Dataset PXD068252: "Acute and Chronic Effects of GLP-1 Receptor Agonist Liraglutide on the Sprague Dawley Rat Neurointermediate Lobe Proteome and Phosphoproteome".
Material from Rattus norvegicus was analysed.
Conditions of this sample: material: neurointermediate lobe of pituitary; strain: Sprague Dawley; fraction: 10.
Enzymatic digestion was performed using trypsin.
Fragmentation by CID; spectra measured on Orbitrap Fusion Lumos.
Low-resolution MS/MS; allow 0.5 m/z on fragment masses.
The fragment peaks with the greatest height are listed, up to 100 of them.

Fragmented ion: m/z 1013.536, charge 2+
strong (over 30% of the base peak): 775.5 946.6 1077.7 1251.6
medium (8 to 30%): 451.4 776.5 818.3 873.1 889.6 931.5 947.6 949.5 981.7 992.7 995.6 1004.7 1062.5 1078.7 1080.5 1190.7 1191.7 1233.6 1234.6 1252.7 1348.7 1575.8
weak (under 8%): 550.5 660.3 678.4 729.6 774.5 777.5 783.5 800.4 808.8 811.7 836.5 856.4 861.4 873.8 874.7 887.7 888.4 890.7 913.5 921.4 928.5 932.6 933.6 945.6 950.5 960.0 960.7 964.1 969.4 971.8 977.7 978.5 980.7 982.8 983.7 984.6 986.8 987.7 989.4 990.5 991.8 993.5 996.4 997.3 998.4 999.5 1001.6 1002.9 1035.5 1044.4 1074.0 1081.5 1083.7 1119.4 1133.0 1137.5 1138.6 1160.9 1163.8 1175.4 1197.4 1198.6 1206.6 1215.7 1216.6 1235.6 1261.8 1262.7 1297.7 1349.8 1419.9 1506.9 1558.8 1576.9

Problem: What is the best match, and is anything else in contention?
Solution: FGDLSSASAIMGNPQVK[TMTpro]
Reliability: 99%

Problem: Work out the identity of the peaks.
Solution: 451.4 -> y1 | 550.5 -> y2 | 775.5 -> y4 | 889.6 -> y5 | 946.6 -> y6 | 1077.7 -> y7 | 1190.7 -> y8 | 1261.8 -> y9 | 1348.7 -> y10 | 1419.9 -> y11 | 1506.9 -> y12 | 836.5 -> b9 | 949.5 -> b10 | 1080.5 -> b11 | 1137.5 -> b12 | 1251.6 -> b13 | 1575.8 -> b16 | 928.5 -> y6-H2O | 660.3 -> b7-H2O | 818.3 -> b9-H2O | 931.5 -> b10-H2O | 1062.5 -> b11-H2O | 1233.6 -> b13-H2O | 1234.6 -> b13-NH3 | 1558.8 -> b16-NH3 | 1004.7 -> precursor-H2O++ | 776.5 -> y4 M+1 | 890.7 -> y5 M+1 | 932.6 -> b10-H2O M+1 | 947.6 -> y6 M+1 | 950.5 -> b10 M+1 | 1078.7 -> y7 M+1 | 1081.5 -> b11 M+1 | 1138.6 -> b12 M+1 | 1191.7 -> y8 M+1 | 1235.6 -> b13-NH3 M+1 | 1252.7 -> b13 M+1 | 1262.7 -> y9 M+1 | 1349.8 -> y10 M+1